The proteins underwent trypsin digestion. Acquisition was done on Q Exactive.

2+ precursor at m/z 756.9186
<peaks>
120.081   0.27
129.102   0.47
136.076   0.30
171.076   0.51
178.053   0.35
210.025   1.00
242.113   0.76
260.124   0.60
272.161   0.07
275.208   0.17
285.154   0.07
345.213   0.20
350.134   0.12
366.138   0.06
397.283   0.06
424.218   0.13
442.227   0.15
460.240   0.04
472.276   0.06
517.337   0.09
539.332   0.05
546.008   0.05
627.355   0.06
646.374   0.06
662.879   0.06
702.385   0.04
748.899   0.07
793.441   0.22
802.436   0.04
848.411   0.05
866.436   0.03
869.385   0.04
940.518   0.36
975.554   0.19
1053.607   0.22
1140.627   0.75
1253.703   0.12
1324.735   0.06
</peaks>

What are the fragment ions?
275.208: y2+; 517.337: y4+; 646.374: y5+; 793.441: y6+; 940.518: y7+; 1053.607: y8+; 1140.627: y9+; 1253.703: y10+; 627.355: y10++; 1324.735: y11+; 662.879: y11++; 260.124: b3+; 460.240: b5+; 129.102: y1-H2O+; 171.076: b2-H2O+; 242.113: b3-H2O+; 442.227: b5-H2O+; 702.385: b7-H2O+; 272.161: AIS internal; 120.081: immonium F

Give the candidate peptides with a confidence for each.
STAISLFFELEKK, probability 99%

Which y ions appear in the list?
y2, y4, y5, y6, y7, y8, y9, y10 and y11.

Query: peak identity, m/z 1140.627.
The peak at m/z 1140.627 is assigned to y9+, which represents the last 9 residues (SLFFELEKK), charge 1+.

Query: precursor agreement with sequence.
With a calculated m/z of 756.9190, the error comes to -0.6 ppm.

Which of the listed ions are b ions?
b3 and b5.